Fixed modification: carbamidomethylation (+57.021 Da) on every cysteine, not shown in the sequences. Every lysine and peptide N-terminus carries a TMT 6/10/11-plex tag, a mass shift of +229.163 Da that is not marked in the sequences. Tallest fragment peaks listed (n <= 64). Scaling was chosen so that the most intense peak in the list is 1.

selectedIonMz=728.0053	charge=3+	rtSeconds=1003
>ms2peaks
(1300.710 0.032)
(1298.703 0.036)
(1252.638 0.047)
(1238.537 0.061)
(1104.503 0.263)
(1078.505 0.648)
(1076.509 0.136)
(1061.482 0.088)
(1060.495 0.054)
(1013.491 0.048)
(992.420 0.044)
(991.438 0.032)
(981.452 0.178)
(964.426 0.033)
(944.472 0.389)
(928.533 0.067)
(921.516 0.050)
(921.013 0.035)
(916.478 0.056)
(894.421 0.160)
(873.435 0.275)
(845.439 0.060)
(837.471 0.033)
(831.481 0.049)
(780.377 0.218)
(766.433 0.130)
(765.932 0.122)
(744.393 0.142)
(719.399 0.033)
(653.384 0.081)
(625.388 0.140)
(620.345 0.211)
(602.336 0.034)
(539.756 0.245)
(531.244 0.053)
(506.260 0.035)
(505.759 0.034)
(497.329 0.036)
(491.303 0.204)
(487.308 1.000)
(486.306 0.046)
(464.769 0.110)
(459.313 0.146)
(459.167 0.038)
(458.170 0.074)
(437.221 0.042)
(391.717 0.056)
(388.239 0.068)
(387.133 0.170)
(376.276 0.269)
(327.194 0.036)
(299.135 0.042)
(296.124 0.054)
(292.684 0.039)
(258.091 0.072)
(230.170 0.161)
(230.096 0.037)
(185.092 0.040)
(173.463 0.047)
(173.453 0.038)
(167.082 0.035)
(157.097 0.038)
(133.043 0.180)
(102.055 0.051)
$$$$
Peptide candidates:
- TGVPCEACPSNCEDK, 0.99
Chemical formula: C82[13C]8H146N22[15N]2O32S3; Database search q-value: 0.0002; Protein match: Cysteine-rich secretory protein 1 (CRISP1, P54107); Position in protein: 191-205; Protein's organism: Homo sapiens; Measured neutral mass: 2180.994 Da; Residues whose order the peaks leave open: T1-G2, P4-C5
Explained peaks: 376.276 = y1 | 491.303 = y2 | 620.345 = y3 | 780.377 = y4 | 894.421 = y5 | 981.452 = y6 | 1078.505 = y7 | 539.756 = y7(2+) | 1238.537 = y8 | 388.239 = b2 | 487.308 = b3 | 744.393 = b5 | 873.435 = b6 | 944.472 = b7 | 1104.503 = b8 | 602.336 = y3-H2O | 964.426 = y6-NH3 | 1060.495 = y7-H2O | 1061.482 = y7-NH3 | 531.244 = y7-NH3(2+) | 459.313 = a3 | 845.439 = a6 | 916.478 = a7 | 1076.509 = a8 | 157.097 = GV internal | 167.082 = PS-H2O internal | 185.092 = PS internal | 230.096 = PC-CO internal | 258.091 = PC internal | 299.135 = PSN internal | 387.133 = PCE internal | 458.170 = PCEA internal | 459.167 = CPSN internal | 102.055 = E immonium | 133.043 = C(cam) immonium | 230.170 = cleaved tag

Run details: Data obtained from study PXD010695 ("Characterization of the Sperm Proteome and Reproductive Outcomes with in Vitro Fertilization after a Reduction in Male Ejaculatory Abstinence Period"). Sample: Homo sapiens. Conditions of this sample: material: sperm from semen; clinical group: normal. Enzyme: trypsin. Run on Orbitrap Fusion, fragmented with HCD.